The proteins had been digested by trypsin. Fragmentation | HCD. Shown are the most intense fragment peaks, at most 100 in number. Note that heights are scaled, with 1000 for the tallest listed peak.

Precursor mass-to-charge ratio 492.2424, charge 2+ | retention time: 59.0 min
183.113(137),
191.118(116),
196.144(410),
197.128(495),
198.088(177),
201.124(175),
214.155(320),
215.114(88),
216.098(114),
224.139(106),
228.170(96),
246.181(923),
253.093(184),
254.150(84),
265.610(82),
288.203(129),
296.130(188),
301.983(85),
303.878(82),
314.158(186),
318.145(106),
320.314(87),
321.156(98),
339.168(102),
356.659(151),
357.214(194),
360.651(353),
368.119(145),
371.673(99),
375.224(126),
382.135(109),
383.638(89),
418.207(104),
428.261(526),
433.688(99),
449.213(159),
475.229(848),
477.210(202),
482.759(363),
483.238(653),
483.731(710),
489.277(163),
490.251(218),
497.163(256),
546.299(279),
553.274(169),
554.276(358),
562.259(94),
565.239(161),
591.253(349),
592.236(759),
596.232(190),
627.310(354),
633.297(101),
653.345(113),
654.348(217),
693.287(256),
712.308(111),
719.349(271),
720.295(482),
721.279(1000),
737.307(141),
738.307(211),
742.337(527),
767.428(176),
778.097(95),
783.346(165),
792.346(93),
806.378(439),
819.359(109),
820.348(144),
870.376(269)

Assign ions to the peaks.
a2 (214.155), b2-H2O (224.139), y2-H2O (228.170), y2 (246.181), internal-DH (253.093), b5-H2O++ (296.130), y5++ (314.158), b3-H2O (339.168), y3-H2O (357.214), b6-H2O++ (360.651), internal-DHD (368.119), y6++ (371.673), y3 (375.224), internal-HDE (382.135), b4-NH3 (477.210), prec-H2O++ (483.238), prec-NH3++ (483.731), y4 (490.251), internal-DHDE (497.163), b5-H2O (591.253), b5-NH3 (592.236), y5 (627.310), b6-H2O (720.295), b6-NH3 (721.279), b6 (738.307), y6 (742.337), b7-H2O (819.359), b7-NH3 (820.348)

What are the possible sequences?
QIDHDEVK
Chance of being right: 0.99

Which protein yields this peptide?
Sulfite reductase, dissimilatory-type, alpha subunit (dsrA-1, Q8K5E9), residues 255 to 262.